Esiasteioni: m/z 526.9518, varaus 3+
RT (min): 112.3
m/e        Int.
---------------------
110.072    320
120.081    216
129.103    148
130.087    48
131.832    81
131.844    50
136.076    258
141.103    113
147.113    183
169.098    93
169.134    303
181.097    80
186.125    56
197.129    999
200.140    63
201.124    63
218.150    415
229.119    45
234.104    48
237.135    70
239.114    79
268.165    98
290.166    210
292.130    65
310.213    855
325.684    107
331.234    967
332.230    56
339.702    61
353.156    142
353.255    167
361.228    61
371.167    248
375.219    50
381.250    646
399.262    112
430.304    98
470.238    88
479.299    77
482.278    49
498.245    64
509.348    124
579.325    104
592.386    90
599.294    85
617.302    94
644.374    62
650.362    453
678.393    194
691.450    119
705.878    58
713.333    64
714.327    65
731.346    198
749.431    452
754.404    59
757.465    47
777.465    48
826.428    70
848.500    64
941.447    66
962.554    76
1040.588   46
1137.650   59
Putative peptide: APIRPDVVNFVHTN [99%]
PTMs: none | Molecular formula: C71H111N21O20 | Precursor error: +1.4 ppm | Bonds covered: 8 of 13 | Specificity: one end was not made by the enzyme | Residues the ladder does not order: I3-D6, H12-N14
Annotation: 371.167 (y3 +HTN); 470.238 (y4 +V); 617.302 (y5 +F); 731.346 (y6 +N); 705.878 (y12 2+); 754.404 (y13 2+ +P); 169.098 (b2 +AP); 650.362 (b6); 325.684 (b6 2+); 749.431 (b7 +V); 375.219 (b7 2+); 848.500 (b8 +V); 353.156 (y3-H2O); 599.294 (y5-H2O); 713.333 (y6-H2O); 714.327 (y6-NH3); 141.103 (a2); 498.245 (int. NFVH); 579.325 (int. PIRPD); 678.393 (int. PIRPDV); 110.072 (Imm-H); 120.081 (Imm-F)

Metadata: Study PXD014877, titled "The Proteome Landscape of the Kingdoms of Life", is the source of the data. Sample conditions: organism: Gallus gallus; fraction: high-pH fraction 7. Enzyme used for proteolysis: trypsin. MS/MS on Q Exactive, fragmentation by HCD.